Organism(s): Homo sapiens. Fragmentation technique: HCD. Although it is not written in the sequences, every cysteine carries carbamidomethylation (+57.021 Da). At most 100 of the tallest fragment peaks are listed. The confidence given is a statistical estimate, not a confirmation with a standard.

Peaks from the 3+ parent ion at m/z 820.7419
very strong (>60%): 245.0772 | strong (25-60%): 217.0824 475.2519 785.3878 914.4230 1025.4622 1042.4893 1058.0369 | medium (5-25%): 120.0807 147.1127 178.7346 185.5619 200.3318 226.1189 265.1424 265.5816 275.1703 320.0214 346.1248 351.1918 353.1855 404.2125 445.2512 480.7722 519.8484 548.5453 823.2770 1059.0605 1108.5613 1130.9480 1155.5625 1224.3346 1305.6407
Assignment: DETPQLSAHALAALQEFYAEQK, 90%
Modified residues: none
Molecular formula: C109H166N28O37
Error: +2.8 ppm
Intensity explained: 71%
Cleavages seen: 10 of 21
Protein: EEF1A lysine methyltransferase 1 (EEF1AKMT1, Q8WVE0)
Protein positions: 7-28
Order not shown by the fragments: D1-E2, P4-A13, F17-Y18
Fragment assignments:
| m/z | ion |
|---|---|
| 120.0807 | immonium F |
| 147.1127 | y1 |
| 217.0824 | a2 |
| 226.1189 | int PQ |
| 245.0772 | b2 |
| 275.1703 | y2 |
| 346.1248 | b3 |
| 404.2125 | y3 |
| 475.2519 | y4 |
| 785.3878 | y6 |
| 914.4230 | y7 |
| 1025.4622 | y8-NH3 |
| 1042.4893 | y8 |
| 1058.0369 | y19^2 |
| 1108.5613 | y20^2 |
| 1155.5625 | y9 |
| 1305.6407 | b13 |